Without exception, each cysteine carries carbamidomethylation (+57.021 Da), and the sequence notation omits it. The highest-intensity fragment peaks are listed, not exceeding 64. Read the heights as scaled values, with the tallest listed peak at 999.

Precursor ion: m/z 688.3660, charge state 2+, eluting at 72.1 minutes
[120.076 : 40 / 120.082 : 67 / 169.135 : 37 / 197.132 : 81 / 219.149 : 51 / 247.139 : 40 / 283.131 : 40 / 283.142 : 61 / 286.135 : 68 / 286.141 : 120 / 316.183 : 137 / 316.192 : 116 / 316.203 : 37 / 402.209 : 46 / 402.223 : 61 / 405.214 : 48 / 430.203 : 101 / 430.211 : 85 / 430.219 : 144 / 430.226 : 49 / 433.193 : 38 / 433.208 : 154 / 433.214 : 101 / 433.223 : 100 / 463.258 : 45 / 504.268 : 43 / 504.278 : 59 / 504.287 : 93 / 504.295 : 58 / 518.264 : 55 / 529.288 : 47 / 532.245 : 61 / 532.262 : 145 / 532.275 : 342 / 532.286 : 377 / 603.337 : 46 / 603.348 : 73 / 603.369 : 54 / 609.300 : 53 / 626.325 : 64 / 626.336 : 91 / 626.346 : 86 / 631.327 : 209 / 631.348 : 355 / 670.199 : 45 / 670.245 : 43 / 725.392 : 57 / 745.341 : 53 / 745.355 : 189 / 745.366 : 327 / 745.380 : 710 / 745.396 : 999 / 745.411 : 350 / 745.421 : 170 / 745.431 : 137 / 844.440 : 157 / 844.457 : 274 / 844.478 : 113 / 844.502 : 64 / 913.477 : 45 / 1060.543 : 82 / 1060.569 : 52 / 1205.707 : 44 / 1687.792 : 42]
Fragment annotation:
* 120.082 = imm(F)
* 283.142 = int(PAN)
* 286.141 = b3
* 316.183 = y3
* 405.214 = a4
* 430.211 = int(PANF)
* 433.208 = b4
* 463.258 = y4
* 504.278 = a5
* 532.275 = b5
* 603.348 = a6
* 626.325 = int(PANFPV)
* 631.348 = b6
* 745.380 = y7
* 844.457 = y8
* 913.477 = b9
* 1060.543 = b10
Call: GDIFVVPANFPVT
How sure: 0.99
Chemical formula: C66H98N14O18
Bond coverage: 6 of 12
Measured neutral mass: 1374.717 Da
Termini: one end was not made by the enzyme
Order not fixed by the main ion series: G1-I3, P7-N9, P11-T13

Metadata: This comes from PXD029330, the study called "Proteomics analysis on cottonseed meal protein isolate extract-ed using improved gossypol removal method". The sample was obtained from Gossypium hirsutum. Recorded for this sample: material: cottonseed meal protein isolate; treatment: gossypol removal (phosphoric acid in ethanol). Proteins were subjected to digestion with trypsin. Source instrument: TripleTOF 6600.